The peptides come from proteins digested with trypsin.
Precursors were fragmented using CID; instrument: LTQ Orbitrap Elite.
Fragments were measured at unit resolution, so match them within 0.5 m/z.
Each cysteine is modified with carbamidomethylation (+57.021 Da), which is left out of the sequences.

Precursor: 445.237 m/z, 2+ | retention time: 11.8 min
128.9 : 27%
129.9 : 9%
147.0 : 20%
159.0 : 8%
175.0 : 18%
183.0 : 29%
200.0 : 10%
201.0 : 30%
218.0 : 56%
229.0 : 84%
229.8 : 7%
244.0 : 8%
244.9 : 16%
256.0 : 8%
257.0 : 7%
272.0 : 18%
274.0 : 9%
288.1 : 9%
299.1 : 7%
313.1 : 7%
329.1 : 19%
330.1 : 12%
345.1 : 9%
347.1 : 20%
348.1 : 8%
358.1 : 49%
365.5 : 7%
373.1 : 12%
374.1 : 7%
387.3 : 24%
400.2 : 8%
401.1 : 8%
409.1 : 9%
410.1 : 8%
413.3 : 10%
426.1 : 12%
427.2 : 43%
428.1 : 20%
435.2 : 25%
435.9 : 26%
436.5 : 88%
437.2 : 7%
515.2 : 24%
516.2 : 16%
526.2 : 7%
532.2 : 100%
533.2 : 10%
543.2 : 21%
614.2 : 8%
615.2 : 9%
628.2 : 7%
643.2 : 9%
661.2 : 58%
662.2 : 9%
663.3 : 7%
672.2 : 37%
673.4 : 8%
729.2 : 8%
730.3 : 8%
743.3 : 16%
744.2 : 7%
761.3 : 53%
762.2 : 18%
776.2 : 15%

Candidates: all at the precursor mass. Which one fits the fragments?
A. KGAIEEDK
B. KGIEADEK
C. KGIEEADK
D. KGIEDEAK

Selected: D, KGIEDEAK. b and y ions matched in the spectrum: 5 for A, 6 for B, 6 for C and 10 for D.

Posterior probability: 0.99
Annotation:
y1 +K: 147.0
y2 +A: 218.0
y3 +E: 347.1
y7: 761.3
b3 +KGI: 299.1
b5 +ED: 543.2
b6 +E: 672.2
b7 +A: 743.3
y2-H2O: 200.0
y3-H2O: 329.1
b5-NH3: 526.2
a4: 400.2
parent-H2O²⁺: 436.5
b6+i: 673.4
y7+i: 762.2